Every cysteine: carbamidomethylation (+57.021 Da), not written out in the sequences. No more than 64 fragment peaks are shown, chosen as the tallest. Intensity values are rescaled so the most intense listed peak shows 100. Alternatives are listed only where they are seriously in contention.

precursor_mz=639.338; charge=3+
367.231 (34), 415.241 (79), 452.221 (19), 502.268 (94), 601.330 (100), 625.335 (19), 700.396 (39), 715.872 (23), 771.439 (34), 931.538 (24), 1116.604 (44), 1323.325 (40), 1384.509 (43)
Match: ELGINSWPTFAVVSPNGK (90%)
PTMs: none | Intensity explained: 53% | Backbone bonds with an ion: 5 of 17 | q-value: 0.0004 | Precursor neutral mass: 1914.992 Da | Order not shown by the fragments: E1-W7, P8-F10, S14-K18
Explained peaks:
502.268: y5
601.330: y6
700.396: y7
771.439: y8
1116.604: y11

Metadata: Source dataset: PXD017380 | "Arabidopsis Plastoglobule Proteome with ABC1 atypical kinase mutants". The sample under study is from Arabidopsis thaliana. Sample conditions: strain: Col-0; time: 2.5 weeks growth; medium: soil, 16 hour photoperiod. Digestion of the proteins employed trypsin. Instrument: Q Exactive.